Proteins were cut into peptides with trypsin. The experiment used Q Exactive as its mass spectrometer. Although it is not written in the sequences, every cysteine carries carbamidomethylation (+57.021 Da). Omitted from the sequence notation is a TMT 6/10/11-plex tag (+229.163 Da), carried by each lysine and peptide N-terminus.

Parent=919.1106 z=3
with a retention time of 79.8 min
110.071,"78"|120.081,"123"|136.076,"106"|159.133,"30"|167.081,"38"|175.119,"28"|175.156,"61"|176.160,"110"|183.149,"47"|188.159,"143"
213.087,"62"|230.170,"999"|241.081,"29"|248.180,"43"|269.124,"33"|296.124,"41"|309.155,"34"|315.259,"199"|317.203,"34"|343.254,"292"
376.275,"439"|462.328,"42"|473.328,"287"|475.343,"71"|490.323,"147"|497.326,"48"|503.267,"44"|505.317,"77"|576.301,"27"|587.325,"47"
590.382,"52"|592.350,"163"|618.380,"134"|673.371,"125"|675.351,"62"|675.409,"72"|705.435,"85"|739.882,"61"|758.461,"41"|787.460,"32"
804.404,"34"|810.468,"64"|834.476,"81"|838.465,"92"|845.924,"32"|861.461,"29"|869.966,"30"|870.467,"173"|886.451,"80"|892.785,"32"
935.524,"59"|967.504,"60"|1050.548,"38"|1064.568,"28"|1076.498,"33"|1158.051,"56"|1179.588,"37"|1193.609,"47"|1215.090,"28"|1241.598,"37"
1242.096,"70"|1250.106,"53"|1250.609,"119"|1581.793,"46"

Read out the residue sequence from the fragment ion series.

The precursor, m/z 919.1106 with charge state 3+, has neutral mass 2754.310 Da.

y ions: C-terminus first, starting mass water plus a proton (19.018):
y1 376.275: +357.257 = K(+229.16)
y2 505.317: +129.042 = E
y3 592.350: +87.033 = S
y4 705.435: +113.085 = L/I
y5 834.476: +129.041 = E
y6 935.524: +101.048 = T
y7 1064.568: +129.044 = E
y8 1193.609: +129.041 = E
Going from the last y ion to the whole peptide (MH+): 1561.71 = an unresolved gap

For the b series, read from the N-terminus and start from a proton (1.007):
b1 343.254: +342.247 = L/I with the terminal +229.16
b2 490.323: +147.069 = F
b3 618.380: +128.057 = Q
b4 675.409: +57.029 = G
b5 838.465: +163.056 = Y
b6 967.504: +129.039 = E

Joining the ladders at b 967.504 and y 1193.609: 595.21 = an unresolved gap

Result: LFQGYE[gap 595.21]EETELSEK, incomplete where a mass is shown. L = Leu or Ile.

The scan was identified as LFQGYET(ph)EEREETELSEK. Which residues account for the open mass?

T(ph)EER accounts for the 595.21 gap (calc. 595.200).
Whole peptide: calculated 2754.304 Da, measured 2754.310.

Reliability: 99%
What each peak is: 120.081 -> Imm-F, 136.076 -> Imm-Y, 230.170 -> whole tag, 315.259 -> a1, 343.254 -> b1, 376.275 -> y1, 462.328 -> a2, 490.323 -> b2, 505.317 -> y2, 590.382 -> a3, 592.350 -> y3, 618.380 -> b3, 675.409 -> b4, 705.435 -> y4, 739.882 -> y10^2+, 804.404 -> y11^2+, 810.468 -> a5, 834.476 -> y5, 838.465 -> b5, 845.924 -> y12-H3PO4^2+, 886.451 -> precursor-H3PO4^3+, 935.524 -> y6, 967.504 -> b6, 1050.548 -> b7-H3PO4, 1064.568 -> y7, 1158.051 -> y17-H3PO4^2+, 1179.588 -> b8-H3PO4, 1193.609 -> y8